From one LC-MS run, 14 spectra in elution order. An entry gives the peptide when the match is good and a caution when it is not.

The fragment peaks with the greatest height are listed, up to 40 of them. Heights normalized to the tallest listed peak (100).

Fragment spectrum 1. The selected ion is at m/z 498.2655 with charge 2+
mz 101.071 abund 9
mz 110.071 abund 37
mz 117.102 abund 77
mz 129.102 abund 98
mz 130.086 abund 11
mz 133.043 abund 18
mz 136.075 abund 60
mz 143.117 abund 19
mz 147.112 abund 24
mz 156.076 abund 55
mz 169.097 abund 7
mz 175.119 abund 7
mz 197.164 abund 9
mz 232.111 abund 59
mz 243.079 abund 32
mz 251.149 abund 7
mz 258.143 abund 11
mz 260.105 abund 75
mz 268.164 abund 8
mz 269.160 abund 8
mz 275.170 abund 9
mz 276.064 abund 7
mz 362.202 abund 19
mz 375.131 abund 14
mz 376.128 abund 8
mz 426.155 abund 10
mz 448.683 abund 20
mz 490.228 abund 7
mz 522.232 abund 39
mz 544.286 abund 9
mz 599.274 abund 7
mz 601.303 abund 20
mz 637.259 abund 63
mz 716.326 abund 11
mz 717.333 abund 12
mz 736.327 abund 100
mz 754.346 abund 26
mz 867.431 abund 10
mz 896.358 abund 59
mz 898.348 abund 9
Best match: KLAGDQNLH
ID confidence: very strong, 99%
Chemical formula: C42H70N14O14
Precursor error: -3.2 ppm
Bonds covered: 4 of 8
Neutral mass: 994.516 Da
Peaks accounted for: 156.076: y1, 269.160: y2, 754.346: y7, 867.431: y8, 251.149: y2-H2O, 736.327: y7-H2O, 101.071: imm Q, 110.071: imm H

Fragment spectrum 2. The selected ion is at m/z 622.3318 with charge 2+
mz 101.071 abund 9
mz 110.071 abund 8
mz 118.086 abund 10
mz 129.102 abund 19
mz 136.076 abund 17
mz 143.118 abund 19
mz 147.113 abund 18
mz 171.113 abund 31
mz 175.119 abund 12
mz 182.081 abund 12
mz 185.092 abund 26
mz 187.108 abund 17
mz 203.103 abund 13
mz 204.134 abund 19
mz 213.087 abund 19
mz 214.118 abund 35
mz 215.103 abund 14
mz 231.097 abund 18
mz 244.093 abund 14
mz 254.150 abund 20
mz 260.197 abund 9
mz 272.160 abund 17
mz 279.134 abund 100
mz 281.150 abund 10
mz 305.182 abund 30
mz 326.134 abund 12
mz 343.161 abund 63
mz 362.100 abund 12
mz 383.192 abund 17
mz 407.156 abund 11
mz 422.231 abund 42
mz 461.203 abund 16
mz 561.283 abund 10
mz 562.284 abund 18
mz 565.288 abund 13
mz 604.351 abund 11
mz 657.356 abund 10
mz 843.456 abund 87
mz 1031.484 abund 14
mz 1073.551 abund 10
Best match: VATEPAISSSGPK
ID confidence: strong, 85%
Runners-up: something else (very weak, 15%)
Chemical formula: C53H90N14O20
Precursor error: +2.8 ppm
Bonds covered: 5 of 12
Neutral mass: 1242.649 Da
Peaks accounted for: 147.113: y1, 562.284: y6, 843.456: y9, 422.231: y9^2, 1073.551: y11, 171.113: b2, 272.160: b3, 129.102: y1-H2O, 657.356: y7-H2O, 254.150: b3-H2O, 383.192: b4-H2O, 143.118: a2

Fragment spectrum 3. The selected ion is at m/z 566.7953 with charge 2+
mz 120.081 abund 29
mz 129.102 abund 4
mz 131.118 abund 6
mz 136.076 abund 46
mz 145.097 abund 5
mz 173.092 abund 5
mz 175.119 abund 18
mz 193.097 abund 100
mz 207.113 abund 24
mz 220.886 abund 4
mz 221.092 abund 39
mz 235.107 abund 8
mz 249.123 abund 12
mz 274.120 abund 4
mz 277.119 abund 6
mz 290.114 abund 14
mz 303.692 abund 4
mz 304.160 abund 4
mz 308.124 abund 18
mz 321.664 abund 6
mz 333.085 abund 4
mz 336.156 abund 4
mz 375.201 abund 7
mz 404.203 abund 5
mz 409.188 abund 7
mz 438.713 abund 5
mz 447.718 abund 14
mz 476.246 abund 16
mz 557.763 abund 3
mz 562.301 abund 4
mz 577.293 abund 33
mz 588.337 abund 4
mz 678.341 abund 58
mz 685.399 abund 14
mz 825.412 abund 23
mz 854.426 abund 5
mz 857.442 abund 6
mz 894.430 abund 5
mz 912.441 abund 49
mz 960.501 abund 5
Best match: ATGSDLVDQVK
ID confidence: very weak, 30%
Runners-up: something else (moderate, 70%)
Neutral mass: 1131.576 Da
Peaks accounted for: 588.337: y5, 960.501: y9, 173.092: b2, 129.102: y1-H2O, 145.097: a2

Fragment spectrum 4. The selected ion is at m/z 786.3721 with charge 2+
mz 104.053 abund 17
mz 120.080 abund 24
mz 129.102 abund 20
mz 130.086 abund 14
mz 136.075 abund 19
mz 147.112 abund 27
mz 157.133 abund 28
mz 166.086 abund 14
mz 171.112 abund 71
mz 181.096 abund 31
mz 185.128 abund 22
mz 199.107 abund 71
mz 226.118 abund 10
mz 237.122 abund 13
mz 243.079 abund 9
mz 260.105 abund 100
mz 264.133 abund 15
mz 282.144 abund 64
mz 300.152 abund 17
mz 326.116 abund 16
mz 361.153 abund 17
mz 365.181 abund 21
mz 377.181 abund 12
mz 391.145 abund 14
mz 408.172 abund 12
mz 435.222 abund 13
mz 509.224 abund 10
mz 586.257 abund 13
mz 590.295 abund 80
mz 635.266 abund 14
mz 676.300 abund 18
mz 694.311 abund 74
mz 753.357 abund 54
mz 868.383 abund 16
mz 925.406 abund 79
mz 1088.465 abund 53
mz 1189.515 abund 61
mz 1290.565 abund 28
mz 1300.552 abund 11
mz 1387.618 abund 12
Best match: LAPTTYGDYPQSMK
ID confidence: very strong, 99%
Chemical formula: C70H106N16O23S
Precursor error: -2.6 ppm
Bonds covered: 10 of 13
Neutral mass: 1570.730 Da
Peaks accounted for: 147.112: y1, 365.181: y3, 590.295: y5, 753.357: y6, 868.383: y7, 925.406: y8, 1088.465: y9, 1189.515: y10, 1290.565: y11, 1387.618: y12, 694.311: y12^2, 185.128: b2, 129.102: y1-H2O, 130.086: y1-NH3, 586.257: y10-H2O^2, 157.133: a2, 171.112: PT-CO internal, 181.096: PT-H2O internal, 199.107: PT internal, 226.118: PQ internal, 282.144: PTT-H2O internal, 300.152: PTT internal, 635.266: PTTYGD internal, 104.053: imm M, 136.075: imm Y

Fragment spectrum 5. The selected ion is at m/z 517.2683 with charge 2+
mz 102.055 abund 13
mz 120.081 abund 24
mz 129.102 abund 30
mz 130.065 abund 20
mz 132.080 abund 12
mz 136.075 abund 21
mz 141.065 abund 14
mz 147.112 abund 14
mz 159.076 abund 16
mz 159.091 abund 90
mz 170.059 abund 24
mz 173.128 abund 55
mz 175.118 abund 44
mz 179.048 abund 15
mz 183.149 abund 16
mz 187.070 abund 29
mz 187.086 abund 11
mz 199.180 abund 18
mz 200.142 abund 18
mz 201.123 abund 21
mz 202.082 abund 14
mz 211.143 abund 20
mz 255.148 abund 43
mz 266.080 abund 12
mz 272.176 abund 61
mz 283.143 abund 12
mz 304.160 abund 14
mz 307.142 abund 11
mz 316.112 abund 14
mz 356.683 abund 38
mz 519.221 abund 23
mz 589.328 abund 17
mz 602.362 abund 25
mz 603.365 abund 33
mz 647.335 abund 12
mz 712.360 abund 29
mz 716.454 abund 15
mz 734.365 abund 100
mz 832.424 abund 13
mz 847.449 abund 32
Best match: WLSEELTR
ID confidence: very strong, 99%
Chemical formula: C46H72N12O15
Precursor error: -1.9 ppm
Bonds covered: 4 of 7
Neutral mass: 1032.522 Da
Peaks accounted for: 175.118: y1, 647.335: y5, 734.365: y6, 847.449: y7, 272.176: a2, 102.055: imm E, 159.091: imm W

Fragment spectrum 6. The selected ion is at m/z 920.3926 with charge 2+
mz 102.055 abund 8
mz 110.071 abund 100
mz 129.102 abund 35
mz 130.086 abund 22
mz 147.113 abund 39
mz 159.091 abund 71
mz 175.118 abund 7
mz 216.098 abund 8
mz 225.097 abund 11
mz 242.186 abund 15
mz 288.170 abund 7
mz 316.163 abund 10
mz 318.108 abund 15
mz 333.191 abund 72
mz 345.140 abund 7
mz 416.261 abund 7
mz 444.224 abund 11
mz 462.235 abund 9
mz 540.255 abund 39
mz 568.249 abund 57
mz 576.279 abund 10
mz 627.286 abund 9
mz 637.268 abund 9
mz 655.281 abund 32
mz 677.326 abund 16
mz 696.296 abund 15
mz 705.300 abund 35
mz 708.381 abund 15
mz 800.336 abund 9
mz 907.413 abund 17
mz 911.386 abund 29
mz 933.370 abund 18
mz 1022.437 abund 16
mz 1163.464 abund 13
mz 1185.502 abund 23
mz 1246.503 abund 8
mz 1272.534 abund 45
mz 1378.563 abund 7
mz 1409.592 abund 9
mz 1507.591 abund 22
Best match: YN[Ammonia-loss]GLHSYDTETNEWK
ID confidence: moderate, 70%
Runners-up: something else (very weak, 30%)
Neutral mass: 1838.771 Da
Peaks accounted for: 147.113: y1, 333.191: y2, 462.235: y3, 576.279: y4, 677.326: y5, 907.413: y7, 1022.437: y8, 1185.502: y9, 1272.534: y10, 1409.592: y11, 705.300: y11^2, 318.108: b3, 568.249: b5, 655.281: b6, 933.370: b8, 1163.464: b10, 1378.563: b12, 1507.591: b13, 129.102: y1-H2O, 130.086: y1-NH3, 316.163: y2-NH3, 444.224: y3-H2O, 696.296: y11-H2O^2, 637.268: b6-H2O, 800.336: b7-H2O, 1246.503: b11-H2O, 540.255: a5, 627.286: a6, 911.386: parent-H2O^2, 216.098: TN internal, 225.097: HS internal, 345.140: ETN internal, 102.055: imm E, 110.071: imm H, 159.091: imm W

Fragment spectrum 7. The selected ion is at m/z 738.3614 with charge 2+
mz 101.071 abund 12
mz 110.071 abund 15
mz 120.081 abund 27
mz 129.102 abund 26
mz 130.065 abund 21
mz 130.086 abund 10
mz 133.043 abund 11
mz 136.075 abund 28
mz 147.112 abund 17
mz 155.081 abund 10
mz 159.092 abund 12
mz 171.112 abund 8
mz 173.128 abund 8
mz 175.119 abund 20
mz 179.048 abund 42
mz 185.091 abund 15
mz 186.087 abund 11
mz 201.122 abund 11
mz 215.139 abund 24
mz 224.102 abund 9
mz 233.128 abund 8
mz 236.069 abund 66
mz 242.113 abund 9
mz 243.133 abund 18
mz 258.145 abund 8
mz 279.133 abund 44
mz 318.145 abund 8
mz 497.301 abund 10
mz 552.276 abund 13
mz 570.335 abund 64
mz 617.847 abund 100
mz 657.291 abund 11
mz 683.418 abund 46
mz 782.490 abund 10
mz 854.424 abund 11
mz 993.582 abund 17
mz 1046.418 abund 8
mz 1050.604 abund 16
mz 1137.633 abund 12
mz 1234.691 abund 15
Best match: LGSQGLEVSAQGLGC[Carbamidomethyl]
ID confidence: moderate, 70%
Runners-up: something else (very weak, 30%)
Neutral mass: 1474.708 Da
Peaks accounted for: 179.048: y1, 236.069: y2, 171.112: b2, 258.145: b3, 854.424: b9-NH3, 101.071: imm Q, 133.043: imm C(cam)

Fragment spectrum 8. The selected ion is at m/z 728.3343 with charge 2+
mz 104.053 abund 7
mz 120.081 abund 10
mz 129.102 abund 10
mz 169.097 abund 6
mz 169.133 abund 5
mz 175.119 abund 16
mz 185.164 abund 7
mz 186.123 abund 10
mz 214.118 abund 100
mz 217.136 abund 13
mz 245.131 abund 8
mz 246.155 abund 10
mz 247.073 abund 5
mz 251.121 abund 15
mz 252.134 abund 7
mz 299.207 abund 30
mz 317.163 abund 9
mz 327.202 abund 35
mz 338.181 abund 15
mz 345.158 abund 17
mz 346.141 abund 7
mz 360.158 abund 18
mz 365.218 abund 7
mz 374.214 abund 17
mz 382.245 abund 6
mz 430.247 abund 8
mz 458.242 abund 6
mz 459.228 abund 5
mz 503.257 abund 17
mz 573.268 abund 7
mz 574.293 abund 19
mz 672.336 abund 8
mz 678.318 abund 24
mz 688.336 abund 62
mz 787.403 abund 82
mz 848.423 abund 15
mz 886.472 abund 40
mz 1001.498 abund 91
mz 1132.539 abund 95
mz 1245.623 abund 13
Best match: MFDDVGIPQDYR
ID confidence: moderate, 70%
Runners-up: something else (very weak, 30%)
Neutral mass: 1454.654 Da
Peaks accounted for: 175.119: y1, 338.181: y2, 678.318: y5, 848.423: y7, 251.121: a2, 104.053: imm M, 120.081: imm F

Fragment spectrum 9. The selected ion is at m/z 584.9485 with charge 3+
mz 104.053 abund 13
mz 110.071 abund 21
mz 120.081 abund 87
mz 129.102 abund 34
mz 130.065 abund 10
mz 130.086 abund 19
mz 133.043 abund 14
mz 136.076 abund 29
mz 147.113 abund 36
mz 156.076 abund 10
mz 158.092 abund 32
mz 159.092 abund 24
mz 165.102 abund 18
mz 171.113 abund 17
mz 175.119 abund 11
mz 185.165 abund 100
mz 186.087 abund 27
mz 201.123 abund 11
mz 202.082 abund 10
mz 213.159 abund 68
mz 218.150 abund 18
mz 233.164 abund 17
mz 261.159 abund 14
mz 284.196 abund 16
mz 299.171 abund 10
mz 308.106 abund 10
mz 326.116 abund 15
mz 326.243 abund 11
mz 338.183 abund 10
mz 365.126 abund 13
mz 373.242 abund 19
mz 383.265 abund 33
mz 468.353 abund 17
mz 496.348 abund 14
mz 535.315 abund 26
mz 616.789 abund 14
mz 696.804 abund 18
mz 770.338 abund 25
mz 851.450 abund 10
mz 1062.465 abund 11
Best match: VLFC[Carbamidomethyl]GIC[Carbamidomethyl]HTDLSMAK selected as M+1
ID confidence: strong, 90%
Chemical formula: C75H122N20O22S3
Bonds covered: 6 of 14
Neutral mass: 1751.824 Da (M+1 peak)
Peaks accounted for: 147.113: y1, 218.150: y2, 1062.465: y9, 616.789: y11^2, 696.804: y12^2, 770.338: y13^2, 213.159: b2, 129.102: y1-H2O, 130.086: y1-NH3, 201.123: y2-NH3, 185.165: a2, 171.113: GI internal, 233.164: LF-CO internal, 261.159: LF internal, 308.106: FC[Carbamidomethyl] internal, 365.126: FC[Carbamidomethyl]G internal, 104.053: imm M, 110.071: imm H, 120.081: imm F, 133.043: imm C(cam)

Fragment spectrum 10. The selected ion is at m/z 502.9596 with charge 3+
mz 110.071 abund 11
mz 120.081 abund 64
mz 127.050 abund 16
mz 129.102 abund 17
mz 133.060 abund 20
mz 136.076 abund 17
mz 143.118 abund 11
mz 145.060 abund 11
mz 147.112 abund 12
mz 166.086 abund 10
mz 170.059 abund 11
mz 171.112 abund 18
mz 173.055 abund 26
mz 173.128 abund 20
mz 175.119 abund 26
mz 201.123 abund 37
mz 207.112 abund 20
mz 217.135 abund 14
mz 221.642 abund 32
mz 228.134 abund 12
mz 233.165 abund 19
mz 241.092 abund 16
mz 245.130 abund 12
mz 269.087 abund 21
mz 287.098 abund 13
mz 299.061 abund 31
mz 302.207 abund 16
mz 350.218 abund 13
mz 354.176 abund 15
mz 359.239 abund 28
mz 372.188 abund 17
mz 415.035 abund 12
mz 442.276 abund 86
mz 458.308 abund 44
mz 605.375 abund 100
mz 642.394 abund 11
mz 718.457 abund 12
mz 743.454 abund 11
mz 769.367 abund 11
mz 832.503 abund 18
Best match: IVHLVDTSSLPLGR
ID confidence: moderate, 65%
Runners-up: something else (very weak, 35%)
Neutral mass: 1505.857 Da
Peaks accounted for: 175.119: y1, 442.276: y4, 221.642: y4^2, 642.394: y6, 350.218: b3, 110.071: imm H

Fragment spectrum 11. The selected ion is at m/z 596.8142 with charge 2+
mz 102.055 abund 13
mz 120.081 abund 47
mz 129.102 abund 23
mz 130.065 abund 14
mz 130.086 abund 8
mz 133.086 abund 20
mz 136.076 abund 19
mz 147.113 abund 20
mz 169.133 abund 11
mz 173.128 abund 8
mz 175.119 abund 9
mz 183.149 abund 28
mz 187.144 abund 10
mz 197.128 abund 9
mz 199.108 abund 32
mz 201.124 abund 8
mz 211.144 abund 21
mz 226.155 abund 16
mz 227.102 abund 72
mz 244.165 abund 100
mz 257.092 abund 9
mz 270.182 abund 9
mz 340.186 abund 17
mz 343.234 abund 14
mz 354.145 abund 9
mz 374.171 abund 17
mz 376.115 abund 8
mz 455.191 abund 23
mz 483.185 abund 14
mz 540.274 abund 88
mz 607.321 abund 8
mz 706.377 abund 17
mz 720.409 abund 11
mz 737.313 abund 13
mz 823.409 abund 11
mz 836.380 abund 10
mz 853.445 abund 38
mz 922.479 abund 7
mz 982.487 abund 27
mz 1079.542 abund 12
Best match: LPEFSFEVPK
ID confidence: very strong, 99%
Chemical formula: C58H85N11O16
Precursor error: -3.1 ppm
Bonds covered: 7 of 9
Neutral mass: 1191.614 Da
Peaks accounted for: 147.113: y1, 244.165: y2, 343.234: y3, 706.377: y6, 853.445: y7, 982.487: y8, 1079.542: y9, 540.274: y9^2, 211.144: b2, 340.186: b3, 129.102: y1-H2O, 130.086: y1-NH3, 226.155: y2-H2O, 183.149: a2, 169.133: VP-CO internal, 197.128: VP internal, 199.108: PE-CO internal, 227.102: PE internal, 374.171: PEF internal, 737.313: PEFSFE internal, 102.055: imm E, 120.081: imm F

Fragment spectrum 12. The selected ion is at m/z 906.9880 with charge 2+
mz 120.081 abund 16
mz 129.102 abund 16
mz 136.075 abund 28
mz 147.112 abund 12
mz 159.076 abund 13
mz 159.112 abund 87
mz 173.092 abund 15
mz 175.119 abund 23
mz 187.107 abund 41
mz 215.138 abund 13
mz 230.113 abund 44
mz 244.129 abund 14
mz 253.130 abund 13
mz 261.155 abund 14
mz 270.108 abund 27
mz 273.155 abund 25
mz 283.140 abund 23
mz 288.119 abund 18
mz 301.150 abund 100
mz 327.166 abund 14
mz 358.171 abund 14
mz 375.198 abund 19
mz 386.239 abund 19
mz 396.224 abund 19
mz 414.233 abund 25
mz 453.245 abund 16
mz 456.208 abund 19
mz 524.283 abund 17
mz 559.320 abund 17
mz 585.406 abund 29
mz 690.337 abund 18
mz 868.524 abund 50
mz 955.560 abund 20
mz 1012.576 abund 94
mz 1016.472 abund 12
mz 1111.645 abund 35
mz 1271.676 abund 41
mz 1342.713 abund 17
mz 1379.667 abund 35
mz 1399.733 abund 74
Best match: TAGAIGAC[Carbamidomethyl]VGSPADLALIR
ID confidence: very strong, 99%
Chemical formula: C77H133N23O25S
Precursor error: +2.8 ppm
Bonds covered: 12 of 18
Neutral mass: 1811.961 Da
Peaks accounted for: 175.119: y1, 585.406: y5, 868.524: y8, 955.560: y9, 1012.576: y10, 1111.645: y11, 1271.676: y12, 1342.713: y13, 1399.733: y14, 173.092: b2, 230.113: b3, 301.150: b4, 414.233: b5, 283.140: b4-H2O, 396.224: b5-H2O, 453.245: b6-H2O, 524.283: b7-H2O, 273.155: a4, 386.239: a5, 244.129: VGS internal

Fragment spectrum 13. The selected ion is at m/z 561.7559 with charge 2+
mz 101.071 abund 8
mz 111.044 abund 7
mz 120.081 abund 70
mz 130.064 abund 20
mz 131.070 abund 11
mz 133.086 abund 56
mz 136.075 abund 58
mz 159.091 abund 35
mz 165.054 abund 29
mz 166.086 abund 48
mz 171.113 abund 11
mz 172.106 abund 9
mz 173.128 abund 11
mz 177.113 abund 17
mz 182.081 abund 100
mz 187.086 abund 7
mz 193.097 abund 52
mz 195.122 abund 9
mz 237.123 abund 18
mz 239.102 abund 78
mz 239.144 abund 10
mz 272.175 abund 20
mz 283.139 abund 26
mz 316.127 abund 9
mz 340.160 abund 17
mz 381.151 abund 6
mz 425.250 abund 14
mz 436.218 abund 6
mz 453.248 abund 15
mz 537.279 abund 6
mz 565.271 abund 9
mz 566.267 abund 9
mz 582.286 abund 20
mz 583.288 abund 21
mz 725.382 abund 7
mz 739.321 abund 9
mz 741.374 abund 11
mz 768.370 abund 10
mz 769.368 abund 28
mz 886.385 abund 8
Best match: EHNMLGGFAF
ID confidence: moderate, 65%
Runners-up: something else (very weak, 35%)
Neutral mass: 1121.497 Da
Peaks accounted for: 166.086: y1, 237.123: y2, 381.151: b3, 739.321: b7, 886.385: b8, 120.081: imm F

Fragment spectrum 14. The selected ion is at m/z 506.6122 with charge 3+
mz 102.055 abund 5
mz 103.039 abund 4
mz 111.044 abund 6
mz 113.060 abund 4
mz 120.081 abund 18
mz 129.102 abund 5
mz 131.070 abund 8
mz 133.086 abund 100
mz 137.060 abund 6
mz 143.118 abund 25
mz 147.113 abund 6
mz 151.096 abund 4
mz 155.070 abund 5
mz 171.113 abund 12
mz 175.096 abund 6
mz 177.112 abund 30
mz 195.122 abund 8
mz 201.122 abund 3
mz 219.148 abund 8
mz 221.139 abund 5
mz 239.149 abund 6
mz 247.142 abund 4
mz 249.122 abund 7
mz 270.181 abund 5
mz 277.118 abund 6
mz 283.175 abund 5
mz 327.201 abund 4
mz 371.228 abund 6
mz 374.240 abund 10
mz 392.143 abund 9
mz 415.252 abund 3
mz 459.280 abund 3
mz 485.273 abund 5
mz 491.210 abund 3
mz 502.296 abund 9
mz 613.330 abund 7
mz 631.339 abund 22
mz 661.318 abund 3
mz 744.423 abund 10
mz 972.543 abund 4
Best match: GLVFEDLLEQGGLK
ID confidence: very strong, 99%
Chemical formula: C69H112N16O22
Precursor error: +0.7 ppm
Bonds covered: 9 of 13
Neutral mass: 1516.815 Da
Peaks accounted for: 147.113: y1, 374.240: y4, 502.296: y5, 631.339: y6, 744.423: y7, 972.543: y9, 171.113: b2, 270.181: b3, 661.318: b6, 129.102: y1-H2O, 485.273: y5-NH3, 613.330: y6-H2O, 143.118: a2, 392.143: FED internal, 491.210: VFED internal, 102.055: imm E, 120.081: imm F

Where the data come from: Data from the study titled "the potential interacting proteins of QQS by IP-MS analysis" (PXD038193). The sample derives from Arabidopsis thaliana. Anthers at flower stages 12-15 were collected; proteins were immunoprecipitated via the FLAG or GFP tag and analysed by LC-MS/MS on an LTQ instrument. Sample details: material: anthers; time: flower stage 12-15; genotype: QQS overexpression (35S:QQS-Flag); extract: anti-FLAG immunoprecipitation. enzyme=trypsin. Setup: LTQ, HCD.